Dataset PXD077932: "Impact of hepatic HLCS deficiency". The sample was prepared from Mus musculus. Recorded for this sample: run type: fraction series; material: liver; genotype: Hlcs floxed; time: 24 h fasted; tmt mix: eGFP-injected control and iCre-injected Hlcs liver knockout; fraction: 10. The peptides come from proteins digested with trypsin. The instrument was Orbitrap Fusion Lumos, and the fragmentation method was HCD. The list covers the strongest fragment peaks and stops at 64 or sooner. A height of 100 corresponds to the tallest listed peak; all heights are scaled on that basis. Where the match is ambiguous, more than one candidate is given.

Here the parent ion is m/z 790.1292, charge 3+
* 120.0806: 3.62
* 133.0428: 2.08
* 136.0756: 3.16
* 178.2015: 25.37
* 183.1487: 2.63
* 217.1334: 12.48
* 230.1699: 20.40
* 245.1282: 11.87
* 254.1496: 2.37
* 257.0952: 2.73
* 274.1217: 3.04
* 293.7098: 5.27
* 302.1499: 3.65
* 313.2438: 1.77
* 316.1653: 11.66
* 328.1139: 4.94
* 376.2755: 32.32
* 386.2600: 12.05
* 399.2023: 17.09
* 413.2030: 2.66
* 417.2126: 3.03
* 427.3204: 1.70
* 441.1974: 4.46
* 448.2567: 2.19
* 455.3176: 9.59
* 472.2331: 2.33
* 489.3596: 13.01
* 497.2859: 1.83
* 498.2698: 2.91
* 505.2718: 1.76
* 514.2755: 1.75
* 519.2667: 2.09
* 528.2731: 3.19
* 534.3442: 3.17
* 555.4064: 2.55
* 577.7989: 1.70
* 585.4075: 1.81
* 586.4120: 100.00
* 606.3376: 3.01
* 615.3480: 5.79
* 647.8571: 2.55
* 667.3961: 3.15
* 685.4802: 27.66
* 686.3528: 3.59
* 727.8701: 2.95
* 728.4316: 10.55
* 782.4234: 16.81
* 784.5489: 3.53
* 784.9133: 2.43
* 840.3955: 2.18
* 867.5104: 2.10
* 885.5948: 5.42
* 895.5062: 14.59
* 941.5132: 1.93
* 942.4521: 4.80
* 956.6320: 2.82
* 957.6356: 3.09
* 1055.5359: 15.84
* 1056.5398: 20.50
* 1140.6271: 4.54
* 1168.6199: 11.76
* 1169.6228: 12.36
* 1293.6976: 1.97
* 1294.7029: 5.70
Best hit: IC[+57.0215]PK[+229.1629]PDDLPFATVVPLK[+229.1629]
ID confidence: 0.99
Modified residues: carbamidomethylation on C2, a TMT 6/10/11-plex tag on K4 and a TMT 6/10/11-plex tag on K17
Intensity explained: 76%
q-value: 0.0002
Protein match: Beta-2-glycoprotein 1 (Apoh, Q01339)
Order not fixed by the main ion series: I1-C2, P3-K4, P5-D7, P9-F10
Assigned peaks: immonium F = 120.0806, immonium C(cam) = 133.0428, int. PF-28 = 217.1334, tag ion = 230.1699, int. PF = 245.1282, b2 = 274.1217, y3^2+ = 293.7098, int. PFA = 316.1653, int. PDD = 328.1139, y1 = 376.2755, int. PFAT = 417.2126, int. PK[+229.1629]-28 = 427.3204, int. PDDL = 441.1974, int. PK[+229.1629] = 455.3176, y2 = 489.3596, b7-18^2+ = 519.2667, b7^2+ = 528.2731, y3 = 586.4120, int. C[+57.0215]PK[+229.1629] = 615.3480, int. PK[+229.1629]PD = 667.3961, y4 = 685.4802, b4 = 728.4316, int. PK[+229.1629]PDD = 782.4234, y5 = 784.5489, y6 = 885.5948, int. PK[+229.1629]PDDL = 895.5062, y7 = 956.6320, y7 isotope = 957.6356, b7 = 1055.5359, b7 isotope = 1056.5398, a8 = 1140.6271, b8 = 1168.6199, b8 isotope = 1169.6228